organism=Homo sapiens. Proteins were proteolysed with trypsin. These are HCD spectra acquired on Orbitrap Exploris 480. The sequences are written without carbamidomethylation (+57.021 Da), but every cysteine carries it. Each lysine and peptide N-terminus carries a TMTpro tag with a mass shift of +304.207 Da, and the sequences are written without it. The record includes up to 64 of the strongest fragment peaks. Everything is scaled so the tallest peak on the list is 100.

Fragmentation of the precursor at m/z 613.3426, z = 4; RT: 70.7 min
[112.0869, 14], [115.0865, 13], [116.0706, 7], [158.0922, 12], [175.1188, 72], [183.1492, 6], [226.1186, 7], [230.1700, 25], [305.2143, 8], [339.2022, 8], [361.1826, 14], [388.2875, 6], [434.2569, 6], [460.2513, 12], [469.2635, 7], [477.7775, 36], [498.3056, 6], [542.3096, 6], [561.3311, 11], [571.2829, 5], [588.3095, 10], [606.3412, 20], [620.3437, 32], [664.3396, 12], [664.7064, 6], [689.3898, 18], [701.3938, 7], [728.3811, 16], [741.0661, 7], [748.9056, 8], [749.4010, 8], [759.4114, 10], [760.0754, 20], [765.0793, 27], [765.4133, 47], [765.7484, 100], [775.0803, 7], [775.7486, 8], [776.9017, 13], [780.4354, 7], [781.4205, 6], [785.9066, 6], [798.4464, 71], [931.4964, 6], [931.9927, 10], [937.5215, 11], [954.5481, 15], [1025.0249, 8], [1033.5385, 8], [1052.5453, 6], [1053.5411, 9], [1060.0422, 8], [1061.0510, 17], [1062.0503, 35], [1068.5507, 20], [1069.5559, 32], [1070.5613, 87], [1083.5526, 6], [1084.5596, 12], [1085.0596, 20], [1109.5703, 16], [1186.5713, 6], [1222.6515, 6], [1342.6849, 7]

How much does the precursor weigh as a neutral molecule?
Evaluating 4 × (m/z − 1.00728) gives 2449.341 Da.

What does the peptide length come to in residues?
Length: 16 residues.

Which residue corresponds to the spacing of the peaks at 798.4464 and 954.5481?
The match is arginine (R): gap 156.1017, residue mass 156.1011.

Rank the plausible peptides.
#1 EKESELGDRPLQVGER (99%)

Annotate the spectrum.
Imm-R-NH3 (112.0869); y1-NH3 (158.0922); y1 (175.1188); tag ion (305.2143); internal PLQ (339.2022); y3 (361.1826); b1 (434.2569); y4 (460.2513); y8-NH3++ (469.2635); y8++ (477.7775); b3++ (498.3056); y5-NH3 (571.2829); y5 (588.3095); b5++ (606.3412); y11++ (620.3437); y6 (701.3938); y13++ (728.3811); b8++ (748.9056); b8++ iso1 (749.4010); b15+++ (759.4114); y7-H2O (780.4354); y7-NH3 (781.4205); y7 (798.4464); y8-NH3 (937.5215); y8 (954.5481); y9-NH3 (1052.5453); y10-NH3 (1109.5703); y11-NH3 (1222.6515)